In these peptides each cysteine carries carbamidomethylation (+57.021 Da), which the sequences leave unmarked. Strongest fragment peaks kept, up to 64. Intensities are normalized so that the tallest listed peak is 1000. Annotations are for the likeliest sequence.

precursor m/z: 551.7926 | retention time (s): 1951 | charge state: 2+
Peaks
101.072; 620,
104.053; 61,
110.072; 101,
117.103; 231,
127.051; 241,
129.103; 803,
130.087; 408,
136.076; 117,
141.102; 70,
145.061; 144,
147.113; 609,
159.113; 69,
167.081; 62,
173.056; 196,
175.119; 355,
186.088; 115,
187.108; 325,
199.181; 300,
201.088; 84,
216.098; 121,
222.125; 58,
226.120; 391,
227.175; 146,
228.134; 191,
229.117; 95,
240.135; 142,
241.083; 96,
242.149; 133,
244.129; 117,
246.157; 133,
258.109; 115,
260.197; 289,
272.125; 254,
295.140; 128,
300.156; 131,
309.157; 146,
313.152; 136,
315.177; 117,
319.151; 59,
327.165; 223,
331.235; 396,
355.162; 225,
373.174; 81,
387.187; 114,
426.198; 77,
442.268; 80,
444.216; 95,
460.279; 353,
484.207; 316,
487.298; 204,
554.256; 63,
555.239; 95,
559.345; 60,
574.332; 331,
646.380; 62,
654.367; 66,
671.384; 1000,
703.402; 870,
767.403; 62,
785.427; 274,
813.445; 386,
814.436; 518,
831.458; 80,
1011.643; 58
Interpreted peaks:
immonium Q: 101.072
y1-H2O: 129.103
y1-NH3: 130.087
a2: 145.061
y1: 147.113
b2: 173.056
a3: 244.129
y2: 260.197
b3: 272.125
internal VEA: 300.156
y6-NH3^2+: 315.177
y3: 331.235
internal GSVE: 373.174
internal SVEA: 387.187
y4-H2O: 442.268
y4: 460.279
y5: 559.345
y6: 646.380
y7: 703.402
y8-H2O: 813.445
y8-NH3: 814.436
y8: 831.458
Ranking:
#1 GDVQGSVEALK 0.99
Mods: none
Molecular formula: C46H79N13O18
Error: +3.7 ppm
Intensity explained: 48%
Residues whose order the peaks leave open: G1-D2
Further peaks fit a co-eluting peptide: ILQENNSANPSQIAR (3+, m/z 552.29): y1 175.119, b2 227.175, y2 246.157, y4 487.298, y5 574.332, y6 671.384, y7 785.427

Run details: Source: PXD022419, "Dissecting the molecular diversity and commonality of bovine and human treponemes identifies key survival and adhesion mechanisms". Sample conditions: material: cell pellet. The sample was digested using trypsin. The measurements were made on Q Exactive.